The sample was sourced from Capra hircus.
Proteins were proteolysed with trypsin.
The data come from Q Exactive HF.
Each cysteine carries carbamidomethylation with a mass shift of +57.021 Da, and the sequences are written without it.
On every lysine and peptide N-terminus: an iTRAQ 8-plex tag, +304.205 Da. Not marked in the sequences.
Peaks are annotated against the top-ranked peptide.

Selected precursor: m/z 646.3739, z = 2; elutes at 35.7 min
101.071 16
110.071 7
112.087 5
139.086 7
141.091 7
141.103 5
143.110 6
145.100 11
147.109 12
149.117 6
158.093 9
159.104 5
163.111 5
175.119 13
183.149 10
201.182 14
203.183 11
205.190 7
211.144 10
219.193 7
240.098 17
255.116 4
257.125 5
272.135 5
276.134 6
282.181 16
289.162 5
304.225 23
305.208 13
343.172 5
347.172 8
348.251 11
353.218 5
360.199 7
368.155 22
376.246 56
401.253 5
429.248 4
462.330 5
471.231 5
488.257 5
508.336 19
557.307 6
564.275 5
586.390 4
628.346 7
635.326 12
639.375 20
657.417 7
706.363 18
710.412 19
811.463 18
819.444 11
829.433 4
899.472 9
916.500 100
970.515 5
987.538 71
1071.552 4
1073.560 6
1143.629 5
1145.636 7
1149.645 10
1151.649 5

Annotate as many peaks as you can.
y1 +R: 175.119
y3 +GG: 289.162
y4 +A: 360.199
y5 +Q: 488.257
y6 +F: 635.326
y7 +A: 706.363
y8 +L: 819.444
y9 +P: 916.500
b1 +A: 376.246
b3 +PL: 586.390
b4 +A: 657.417
y1-17: 158.093
y3-17: 272.135
y4-17: 343.172
y5-17: 471.231
y9-17: 899.472
a1: 348.251
internal QAG: 257.125
internal PLA: 282.181
internal AFQ: 347.172
internal PLAF: 429.248
internal PLAFQ: 557.307
internal PLAFQA: 628.346
immonium Q: 101.071
immonium R-17: 112.087

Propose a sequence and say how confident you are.
APLAFQAGGR (prob. 0.99)

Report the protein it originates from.
Chondroitin sulfate proteoglycan 4 (CSPG4, A0A452FNM8), residues 257 to 266; it is shared, with other genes numbering 2.